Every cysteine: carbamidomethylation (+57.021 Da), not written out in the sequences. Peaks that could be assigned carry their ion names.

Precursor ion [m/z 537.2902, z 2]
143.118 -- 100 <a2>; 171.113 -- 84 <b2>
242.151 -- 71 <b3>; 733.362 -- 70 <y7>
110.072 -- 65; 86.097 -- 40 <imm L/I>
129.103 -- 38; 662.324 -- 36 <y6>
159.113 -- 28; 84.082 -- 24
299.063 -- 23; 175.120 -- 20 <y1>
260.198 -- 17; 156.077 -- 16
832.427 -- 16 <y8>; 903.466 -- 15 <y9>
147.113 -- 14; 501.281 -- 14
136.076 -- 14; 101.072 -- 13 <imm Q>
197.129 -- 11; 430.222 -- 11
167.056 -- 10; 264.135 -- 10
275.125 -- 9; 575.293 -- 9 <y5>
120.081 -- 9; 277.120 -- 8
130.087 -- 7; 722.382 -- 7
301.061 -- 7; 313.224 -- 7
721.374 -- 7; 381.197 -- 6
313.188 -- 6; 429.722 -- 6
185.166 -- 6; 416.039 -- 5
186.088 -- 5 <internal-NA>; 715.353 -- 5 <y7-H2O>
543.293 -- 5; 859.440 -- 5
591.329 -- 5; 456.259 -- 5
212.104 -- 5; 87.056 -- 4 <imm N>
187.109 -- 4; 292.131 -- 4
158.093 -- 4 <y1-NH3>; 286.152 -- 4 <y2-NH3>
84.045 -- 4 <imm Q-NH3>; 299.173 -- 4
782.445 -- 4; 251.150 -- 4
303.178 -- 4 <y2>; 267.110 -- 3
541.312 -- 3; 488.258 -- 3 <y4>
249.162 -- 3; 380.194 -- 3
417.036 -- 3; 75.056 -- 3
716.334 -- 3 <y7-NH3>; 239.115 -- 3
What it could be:
* GIAVASSNAQR - 99%
Modified residues: none
Precursor mass error: +3.1 ppm
Intensity explained: 53%
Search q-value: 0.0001
Precursor neutral mass: 1072.566 Da

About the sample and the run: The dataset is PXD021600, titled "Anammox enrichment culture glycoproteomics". The study's record names Candidatus Kuenenia stuttgartensis and Candidatus Brocadia sapporoensis. The protein sample was treated with trypsin for digestion. Note that the data were acquired on Q Exactive with HCD fragmentation.